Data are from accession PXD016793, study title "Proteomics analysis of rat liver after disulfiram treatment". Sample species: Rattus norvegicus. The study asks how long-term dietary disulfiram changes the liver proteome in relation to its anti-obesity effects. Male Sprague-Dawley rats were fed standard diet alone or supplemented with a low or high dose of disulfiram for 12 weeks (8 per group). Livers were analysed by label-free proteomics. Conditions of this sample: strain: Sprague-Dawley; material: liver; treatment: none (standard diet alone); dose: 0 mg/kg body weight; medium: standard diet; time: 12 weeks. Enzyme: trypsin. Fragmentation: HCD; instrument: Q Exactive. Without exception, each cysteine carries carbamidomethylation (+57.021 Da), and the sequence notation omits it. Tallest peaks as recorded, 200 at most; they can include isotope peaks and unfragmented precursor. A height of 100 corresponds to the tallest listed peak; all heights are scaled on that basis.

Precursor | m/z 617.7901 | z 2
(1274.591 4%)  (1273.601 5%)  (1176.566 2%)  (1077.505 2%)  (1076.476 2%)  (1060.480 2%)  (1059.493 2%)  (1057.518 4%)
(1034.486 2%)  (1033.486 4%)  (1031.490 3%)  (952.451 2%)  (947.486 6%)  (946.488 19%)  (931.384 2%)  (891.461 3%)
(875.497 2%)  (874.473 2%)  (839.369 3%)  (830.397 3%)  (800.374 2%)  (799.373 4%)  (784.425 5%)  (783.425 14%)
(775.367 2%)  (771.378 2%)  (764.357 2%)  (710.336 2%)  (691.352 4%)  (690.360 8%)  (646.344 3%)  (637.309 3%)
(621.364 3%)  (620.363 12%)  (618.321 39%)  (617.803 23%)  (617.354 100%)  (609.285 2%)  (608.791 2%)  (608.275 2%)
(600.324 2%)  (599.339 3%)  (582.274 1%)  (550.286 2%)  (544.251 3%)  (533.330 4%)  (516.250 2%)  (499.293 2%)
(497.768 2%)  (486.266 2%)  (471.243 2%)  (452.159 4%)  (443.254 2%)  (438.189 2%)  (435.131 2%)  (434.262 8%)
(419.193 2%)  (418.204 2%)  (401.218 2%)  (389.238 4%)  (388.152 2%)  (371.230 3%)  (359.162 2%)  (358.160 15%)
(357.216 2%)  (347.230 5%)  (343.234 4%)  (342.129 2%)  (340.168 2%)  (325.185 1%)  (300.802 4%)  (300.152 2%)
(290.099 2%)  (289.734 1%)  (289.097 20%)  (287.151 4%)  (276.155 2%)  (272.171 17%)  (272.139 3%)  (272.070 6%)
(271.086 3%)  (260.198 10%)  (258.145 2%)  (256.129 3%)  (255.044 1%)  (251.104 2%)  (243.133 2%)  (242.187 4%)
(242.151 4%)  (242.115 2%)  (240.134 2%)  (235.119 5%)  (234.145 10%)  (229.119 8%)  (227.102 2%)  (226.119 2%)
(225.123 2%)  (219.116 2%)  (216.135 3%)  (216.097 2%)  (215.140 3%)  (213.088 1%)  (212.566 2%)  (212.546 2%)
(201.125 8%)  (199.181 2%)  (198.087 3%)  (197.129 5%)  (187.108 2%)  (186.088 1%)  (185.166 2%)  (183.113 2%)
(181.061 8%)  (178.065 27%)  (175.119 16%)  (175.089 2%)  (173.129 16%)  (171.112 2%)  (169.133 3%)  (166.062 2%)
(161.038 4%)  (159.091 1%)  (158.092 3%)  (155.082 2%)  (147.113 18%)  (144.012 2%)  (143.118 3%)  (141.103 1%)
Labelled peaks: y1 +K 147.113 | y2 +S 234.145 | y3 +L 347.230 | y4 +S 434.262 | y5 +V 533.330 | y6 +S 620.363 | y7 +Y 783.425 | y8 +Y 946.488 | b2 +CQ 289.097 | b3 +Y 452.159 | y2-18 216.135 | y9-17 1057.518 | b2-18 271.086 | b2-17 272.070 | b3-17 435.131 | prec-18^2 608.791 | prec-17^2 609.285 | b2 isotope 290.099 | y6 isotope 621.364 | y7 isotope 784.425 | y8 isotope 947.486
Match: CQYYSVSLSK, probability 99%
Monoisotopic mass: 1233.5700 Da | Cleavages seen: 8 of 9 | Residues whose order the peaks leave open: C1-Q2